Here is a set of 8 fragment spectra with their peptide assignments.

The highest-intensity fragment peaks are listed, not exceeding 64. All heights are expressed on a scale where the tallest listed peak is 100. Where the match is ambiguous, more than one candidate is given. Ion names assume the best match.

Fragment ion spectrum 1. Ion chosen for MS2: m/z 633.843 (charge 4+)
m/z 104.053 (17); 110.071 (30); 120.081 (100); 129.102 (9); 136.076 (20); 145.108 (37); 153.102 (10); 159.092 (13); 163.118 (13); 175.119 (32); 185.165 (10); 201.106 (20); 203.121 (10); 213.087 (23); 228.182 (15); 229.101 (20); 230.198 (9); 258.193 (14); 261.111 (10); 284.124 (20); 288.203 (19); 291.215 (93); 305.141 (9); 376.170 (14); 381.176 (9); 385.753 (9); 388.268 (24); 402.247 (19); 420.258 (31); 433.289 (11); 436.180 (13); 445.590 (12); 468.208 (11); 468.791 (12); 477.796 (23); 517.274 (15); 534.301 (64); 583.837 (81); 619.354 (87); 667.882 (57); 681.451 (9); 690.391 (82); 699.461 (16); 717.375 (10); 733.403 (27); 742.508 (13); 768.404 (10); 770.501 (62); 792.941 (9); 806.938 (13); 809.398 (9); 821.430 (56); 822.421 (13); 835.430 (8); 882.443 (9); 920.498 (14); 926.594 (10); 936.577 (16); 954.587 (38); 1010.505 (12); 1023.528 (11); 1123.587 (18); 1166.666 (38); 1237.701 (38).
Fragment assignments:
y(1) 291.215
y(2) 420.258
y(3) 534.301
y(5) 690.391
y(6) 821.430
y(7) 920.498
b(5) 699.461
b(6) 770.501
b(6) 2+ 385.753
b(8) 954.587
b(8) 2+ 477.796
b(10) 1166.666
b(10) 2+ 583.837
b(11) 1237.701
b(11) 2+ 619.354
b(12) 2+ 667.882
b(13) 2+ 733.403
b(14) 2+ 806.938
y(2)-H2O 402.247
y(3)-NH3 517.274
b(5)-H2O 681.451
b(8)-H2O 936.577
b(8)-H2O 2+ 468.791
a(6) 742.508
a(8) 926.594
internal PM-CO 201.106
internal PD 213.087
internal PM 229.101
internal PDA 284.124
internal PMF 376.170
internal PDAP 381.176
internal PSPDA 468.208
M immonium 104.053
F immonium 120.081
tag ion 145.108
Rank 1: [iTRAQ4plex]-RVVVTAPSPDAPMFVMGVNEK[iTRAQ4plex]
ID confidence: confident
Mods: an iTRAQ 4-plex tag on the N-terminus and an iTRAQ 4-plex tag on K21; Theoretical neutral mass: 2531.3484 Da; Bonds covered: 13 of 20

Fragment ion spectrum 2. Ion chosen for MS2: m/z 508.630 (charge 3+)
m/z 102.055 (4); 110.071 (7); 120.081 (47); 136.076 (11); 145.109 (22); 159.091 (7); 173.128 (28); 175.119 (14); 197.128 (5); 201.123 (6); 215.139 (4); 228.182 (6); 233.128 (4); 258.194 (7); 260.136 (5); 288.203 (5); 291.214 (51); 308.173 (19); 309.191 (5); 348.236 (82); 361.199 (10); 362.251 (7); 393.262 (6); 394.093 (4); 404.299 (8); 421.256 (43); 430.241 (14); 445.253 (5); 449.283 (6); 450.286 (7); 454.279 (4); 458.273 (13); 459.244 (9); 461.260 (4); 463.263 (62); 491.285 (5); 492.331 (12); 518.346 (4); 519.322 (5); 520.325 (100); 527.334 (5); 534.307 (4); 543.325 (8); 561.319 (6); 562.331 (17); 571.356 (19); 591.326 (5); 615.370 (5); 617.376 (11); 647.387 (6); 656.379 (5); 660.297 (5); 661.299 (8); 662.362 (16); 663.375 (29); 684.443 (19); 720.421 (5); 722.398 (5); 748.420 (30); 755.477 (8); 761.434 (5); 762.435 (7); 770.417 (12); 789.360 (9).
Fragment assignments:
y(1) 291.214
y(2) 348.236
y(3) 463.263
y(4) 562.331
y(5) 663.375
b(1) 308.173
b(2) 421.256
b(3) 520.325
b(4) 617.376
b(5) 748.420
y(3)-H2O 445.253
a(2) 393.262
a(3) 492.331
a(5) 720.421
prec 2+ 762.435
internal TV-CO 173.128
internal VP 197.128
internal TV 201.123
internal IT 215.139
Y immonium 136.076
tag ion 145.109
Rank 1: [iTRAQ4plex]-YIVPMITVDGK[iTRAQ4plex]
ID confidence: confident
Mods: an iTRAQ 4-plex tag on the N-terminus and an iTRAQ 4-plex tag on K11; Theoretical neutral mass: 1522.8673 Da; Bonds covered: 10 of 10

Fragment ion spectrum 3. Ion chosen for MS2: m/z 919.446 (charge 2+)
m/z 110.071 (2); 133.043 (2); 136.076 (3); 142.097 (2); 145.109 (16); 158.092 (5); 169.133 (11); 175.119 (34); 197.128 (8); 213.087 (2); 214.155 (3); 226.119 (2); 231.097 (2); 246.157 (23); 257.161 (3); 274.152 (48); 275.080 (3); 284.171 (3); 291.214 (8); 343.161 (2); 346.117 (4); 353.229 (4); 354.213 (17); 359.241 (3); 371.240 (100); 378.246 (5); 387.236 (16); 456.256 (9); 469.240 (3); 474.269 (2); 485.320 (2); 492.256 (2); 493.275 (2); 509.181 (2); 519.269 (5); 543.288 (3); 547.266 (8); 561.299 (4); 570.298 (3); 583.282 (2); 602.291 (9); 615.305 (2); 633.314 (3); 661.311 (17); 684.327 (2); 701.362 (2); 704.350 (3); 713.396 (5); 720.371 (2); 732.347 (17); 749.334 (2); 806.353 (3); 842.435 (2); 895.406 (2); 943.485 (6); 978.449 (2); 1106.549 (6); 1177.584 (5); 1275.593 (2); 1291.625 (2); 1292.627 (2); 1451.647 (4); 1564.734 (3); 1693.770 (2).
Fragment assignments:
y(1) 175.119
y(3) 371.240
y(6) 713.396
y(7) 842.435
y(8) 943.485
y(9) 1106.549
y(10) 1177.584
y(11) 1291.625
y(12) 1451.647
b(1) 274.152
b(2) 387.236
b(3) 547.266
b(4) 661.311
b(5) 732.347
b(6) 895.406
y(1)-NH3 158.092
y(2)-NH3 257.161
y(3)-H2O 353.229
y(3)-NH3 354.213
y(4)-NH3 469.240
y(5)-NH3 583.282
b(7)-H2O 978.449
a(1) 246.157
a(2) 359.241
a(3) 519.269
a(4) 633.314
a(5) 704.350
internal PV-CO 169.133
internal PV 197.128
internal DP 213.087
internal TE 231.097
internal C[Carbamidomethyl]N 275.080
internal LND 343.161
internal C[Carbamidomethyl]NA 346.117
internal C[Carbamidomethyl]NAY 509.181
C(cam) immonium 133.043
Y immonium 136.076
tag ion 145.109
y(11) 13C 1292.627
Rank 1: [iTRAQ4plex]-EIC[Carbamidomethyl]NAYTELNDPVR
ID confidence: confident
Mods: an iTRAQ 4-plex tag on the N-terminus and carbamidomethylation on C3; Theoretical neutral mass: 1836.8798 Da; Bonds covered: 10 of 13

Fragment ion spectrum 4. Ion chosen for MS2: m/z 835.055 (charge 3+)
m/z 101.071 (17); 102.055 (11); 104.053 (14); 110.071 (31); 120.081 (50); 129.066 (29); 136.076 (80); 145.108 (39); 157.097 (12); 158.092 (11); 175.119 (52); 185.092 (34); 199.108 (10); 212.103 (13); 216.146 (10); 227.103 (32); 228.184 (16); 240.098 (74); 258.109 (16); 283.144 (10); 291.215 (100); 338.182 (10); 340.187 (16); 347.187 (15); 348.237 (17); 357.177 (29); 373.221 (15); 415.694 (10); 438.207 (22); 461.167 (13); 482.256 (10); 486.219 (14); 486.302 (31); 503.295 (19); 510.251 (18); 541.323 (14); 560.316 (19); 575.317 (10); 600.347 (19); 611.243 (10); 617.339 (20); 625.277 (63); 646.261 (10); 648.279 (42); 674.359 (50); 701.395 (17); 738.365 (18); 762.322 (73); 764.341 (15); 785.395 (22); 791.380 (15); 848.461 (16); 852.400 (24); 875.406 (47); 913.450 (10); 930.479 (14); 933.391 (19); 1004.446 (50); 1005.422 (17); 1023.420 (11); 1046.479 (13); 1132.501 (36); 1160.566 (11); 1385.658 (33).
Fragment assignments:
y(1) 291.215
y(3) 503.295
y(4) 560.316
y(5) 617.339
y(6) 674.359
y(8) 930.479
b(2) 373.221
b(4) 648.279
b(5) 762.322
b(6) 875.406
b(7) 1004.446
b(8) 1132.501
y(7)-NH3 785.395
y(8)-NH3 913.450
internal GGP 212.103
internal EQ-H2O 240.098
internal EQ 258.109
internal NLE 357.177
Q immonium 101.071
E immonium 102.055
M immonium 104.053
F immonium 120.081
Y immonium 136.076
tag ion 145.108
Rank 1: [iTRAQ4plex]-IDC[Carbamidomethyl]DNLEQYFMQQGGGPDK[iTRAQ4plex]
ID confidence: confident
Mods: an iTRAQ 4-plex tag on the N-terminus, carbamidomethylation on C3 and an iTRAQ 4-plex tag on K19; Theoretical neutral mass: 2502.1399 Da; Bonds covered: 12 of 18

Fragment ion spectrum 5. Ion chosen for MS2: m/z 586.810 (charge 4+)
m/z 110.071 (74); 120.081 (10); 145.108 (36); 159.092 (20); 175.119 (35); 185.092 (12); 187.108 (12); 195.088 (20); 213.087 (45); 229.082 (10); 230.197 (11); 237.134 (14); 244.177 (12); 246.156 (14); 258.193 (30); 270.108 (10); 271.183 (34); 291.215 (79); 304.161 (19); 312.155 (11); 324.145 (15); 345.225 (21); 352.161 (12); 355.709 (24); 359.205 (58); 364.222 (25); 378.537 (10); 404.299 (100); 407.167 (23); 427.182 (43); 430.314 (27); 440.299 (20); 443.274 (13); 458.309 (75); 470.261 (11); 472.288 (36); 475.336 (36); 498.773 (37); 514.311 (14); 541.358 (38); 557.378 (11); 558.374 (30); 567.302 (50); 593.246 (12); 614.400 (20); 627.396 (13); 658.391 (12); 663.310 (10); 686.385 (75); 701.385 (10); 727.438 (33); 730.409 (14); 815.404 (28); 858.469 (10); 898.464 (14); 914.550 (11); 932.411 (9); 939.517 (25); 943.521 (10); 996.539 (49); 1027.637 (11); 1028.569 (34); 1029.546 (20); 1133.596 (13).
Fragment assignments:
y(1) 291.215
y(2) 404.299
y(3) 541.358
y(3) 2+ 271.183
y(4) 727.438
y(4) 2+ 364.222
y(6) 939.517
y(6) 2+ 470.261
y(7) 996.539
y(7) 2+ 498.773
y(8) 1133.596
y(8) 2+ 567.302
y(8) 3+ 378.537
b(1) 244.177
b(2) 359.205
b(3) 472.288
b(5) 686.385
b(7) 898.464
y(4)-NH3 2+ 355.709
a(5) 658.391
internal PD-CO 185.092
internal HG 195.088
internal PD 213.087
internal VH 237.134
internal GPD 270.108
internal DVP 312.155
internal WH 324.145
internal DVH 352.161
internal HGPD 407.167
internal DVPD 427.182
internal PDVDVH 663.310
H immonium 110.071
W immonium 159.092
tag ion 145.108
Rank 1: [iTRAQ4plex]-VDIDVPDVDVHGPDWHLK[iTRAQ4plex]
ID confidence: confident
Mods: an iTRAQ 4-plex tag on the N-terminus and an iTRAQ 4-plex tag on K18; Theoretical neutral mass: 2343.2103 Da; Bonds covered: 12 of 17

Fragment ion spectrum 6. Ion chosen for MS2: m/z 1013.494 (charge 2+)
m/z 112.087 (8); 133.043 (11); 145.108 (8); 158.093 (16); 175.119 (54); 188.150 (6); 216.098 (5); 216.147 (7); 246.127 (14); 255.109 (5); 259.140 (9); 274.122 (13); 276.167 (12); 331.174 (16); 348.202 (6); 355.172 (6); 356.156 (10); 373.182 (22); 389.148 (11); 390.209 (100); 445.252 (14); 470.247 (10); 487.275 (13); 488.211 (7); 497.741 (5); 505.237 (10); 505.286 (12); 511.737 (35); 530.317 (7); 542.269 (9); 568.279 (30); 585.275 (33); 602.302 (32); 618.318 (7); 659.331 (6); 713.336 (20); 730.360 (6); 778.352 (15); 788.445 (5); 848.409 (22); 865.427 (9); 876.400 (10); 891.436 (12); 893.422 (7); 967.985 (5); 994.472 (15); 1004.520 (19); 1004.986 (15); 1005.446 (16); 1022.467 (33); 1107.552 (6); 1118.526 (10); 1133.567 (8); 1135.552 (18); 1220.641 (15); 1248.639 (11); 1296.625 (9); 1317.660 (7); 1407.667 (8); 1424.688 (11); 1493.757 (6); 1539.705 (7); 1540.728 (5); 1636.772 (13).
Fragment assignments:
y(1) 175.119
y(2) 276.167
y(3) 390.209
y(4) 505.237
y(5) 618.318
y(6) 778.352
y(7) 891.436
y(8) 1004.520
y(9) 1133.567
y(10) 1296.625
y(11) 1424.688
y(12) 1539.705
y(13) 2+ 848.409
b(1) 216.147
b(2) 331.174
b(3) 487.275
b(4) 602.302
b(5) 730.360
b(6) 893.422
b(7) 1022.467
b(7) 2+ 511.737
b(8) 1135.552
b(8) 2+ 568.279
b(9) 1248.639
b(12) 1636.772
y(1)-NH3 158.093
y(2)-NH3 259.140
y(3)-NH3 373.182
y(4)-NH3 488.211
y(11)-NH3 1407.667
b(3)-NH3 470.247
b(4)-NH3 585.275
b(5)-NH3 713.336
b(6)-NH3 876.400
b(7)-NH3 1005.446
b(8)-NH3 1118.526
a(1) 188.150
a(6) 865.427
a(7) 994.472
a(8) 1107.552
a(9) 1220.641
prec-NH3 2+ 1004.986
internal NT 216.098
internal LC[Carbamidomethyl]-CO 246.127
internal LC[Carbamidomethyl] 274.122
internal C[Carbamidomethyl]LD 389.148
R-NH3 immonium 112.087
C(cam) immonium 133.043
tag ion 145.108
Rank 1: [iTRAQ4plex]-ADRDQYELLC[Carbamidomethyl]LDNTR
ID confidence: confident
Mods: an iTRAQ 4-plex tag on the N-terminus and carbamidomethylation on C10; Theoretical neutral mass: 2024.9707 Da; Bonds covered: 14 of 14

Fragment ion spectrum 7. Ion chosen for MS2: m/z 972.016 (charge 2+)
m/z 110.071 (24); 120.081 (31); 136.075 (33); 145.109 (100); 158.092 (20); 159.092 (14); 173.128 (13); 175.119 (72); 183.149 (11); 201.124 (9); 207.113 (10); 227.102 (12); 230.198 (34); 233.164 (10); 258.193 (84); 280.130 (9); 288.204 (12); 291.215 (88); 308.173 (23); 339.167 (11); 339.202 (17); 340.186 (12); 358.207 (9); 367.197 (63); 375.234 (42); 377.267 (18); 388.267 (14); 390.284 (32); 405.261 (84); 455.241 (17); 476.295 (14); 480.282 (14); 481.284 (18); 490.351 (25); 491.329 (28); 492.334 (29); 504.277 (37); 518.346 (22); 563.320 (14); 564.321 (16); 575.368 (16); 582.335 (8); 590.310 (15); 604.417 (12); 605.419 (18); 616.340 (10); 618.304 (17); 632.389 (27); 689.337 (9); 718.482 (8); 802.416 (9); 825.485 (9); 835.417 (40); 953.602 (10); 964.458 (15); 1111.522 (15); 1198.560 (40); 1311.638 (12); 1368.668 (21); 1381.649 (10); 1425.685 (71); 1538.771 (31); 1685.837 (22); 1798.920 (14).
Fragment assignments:
y(1) 175.119
y(2) 288.204
y(3) 375.234
y(4) 504.277
y(7) 835.417
y(8) 964.458
y(9) 1111.522
y(10) 1198.560
y(11) 1311.638
y(12) 1368.668
y(13) 1425.685
y(14) 1538.771
y(15) 1685.837
b(1) 258.193
b(2) 405.261
b(3) 518.346
b(4) 575.368
b(5) 632.389
y(1)-NH3 158.092
y(3)-NH3 358.207
a(1) 230.198
a(2) 377.267
a(3) 490.351
internal LS-CO 173.128
internal LS 201.124
F immonium 120.081
tag ion 145.109
Rank 1: [iTRAQ4plex]-LFIGGLSFETTEESLR
ID confidence: confident
Mods: an iTRAQ 4-plex tag on the N-terminus; Theoretical neutral mass: 1942.0169 Da; Bonds covered: 13 of 15

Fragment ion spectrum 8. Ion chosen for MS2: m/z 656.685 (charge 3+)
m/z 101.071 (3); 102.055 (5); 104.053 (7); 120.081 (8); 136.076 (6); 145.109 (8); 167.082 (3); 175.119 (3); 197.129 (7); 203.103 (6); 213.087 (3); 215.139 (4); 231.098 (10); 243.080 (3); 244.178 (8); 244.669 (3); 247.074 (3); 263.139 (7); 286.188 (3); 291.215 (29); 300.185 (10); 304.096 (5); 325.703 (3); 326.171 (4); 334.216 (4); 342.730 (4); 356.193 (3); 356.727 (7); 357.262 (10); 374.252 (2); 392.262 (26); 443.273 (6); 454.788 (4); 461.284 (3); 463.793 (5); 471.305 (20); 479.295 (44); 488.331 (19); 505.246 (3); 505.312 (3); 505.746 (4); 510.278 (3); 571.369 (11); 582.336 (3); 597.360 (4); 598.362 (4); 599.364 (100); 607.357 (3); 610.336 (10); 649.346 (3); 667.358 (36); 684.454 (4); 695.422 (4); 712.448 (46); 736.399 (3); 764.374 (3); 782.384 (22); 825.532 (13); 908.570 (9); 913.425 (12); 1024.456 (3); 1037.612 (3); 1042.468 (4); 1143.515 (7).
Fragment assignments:
y(1) 291.215
y(2) 392.262
y(3) 479.295
y(4) 610.336
y(5) 667.358
y(6) 782.384
y(7) 913.425
y(8) 1042.468
y(9) 1143.515
b(1) 244.178
b(2) 357.262
b(3) 471.305
b(4) 599.364
b(5) 712.448
b(6) 825.532
y(2)-H2O 374.252
y(3)-H2O 461.284
y(5)-H2O 649.346
y(6)-H2O 764.374
y(8)-H2O 1024.456
b(4)-NH3 582.336
b(5)-NH3 695.422
b(7)-H2O 908.570
b(8)-H2O 1037.612
a(4) 571.369
a(5) 684.454
internal LT-H2O 197.129
internal TE-CO 203.103
internal TE-H2O 213.087
internal LT 215.139
internal TE 231.098
internal MD 247.074
internal MDG 304.096
internal INQ 356.193
Q immonium 101.071
E immonium 102.055
M immonium 104.053
tag ion 145.109
Rank 1: [iTRAQ4plex]-VINQILTEMDGMSTK[iTRAQ4plex]
ID confidence: confident
Mods: an iTRAQ 4-plex tag on the N-terminus and an iTRAQ 4-plex tag on K15; Theoretical neutral mass: 1967.0311 Da; Bonds covered: 14 of 14

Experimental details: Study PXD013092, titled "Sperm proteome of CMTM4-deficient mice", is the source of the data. The material is from Mus musculus. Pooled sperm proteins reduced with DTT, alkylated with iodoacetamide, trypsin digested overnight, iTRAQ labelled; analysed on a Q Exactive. Experimental condition: material: sperm; itraq mix: Cmtm4 knockout and wild type. The proteins underwent trypsin digestion. Analysis was carried out on Q Exactive.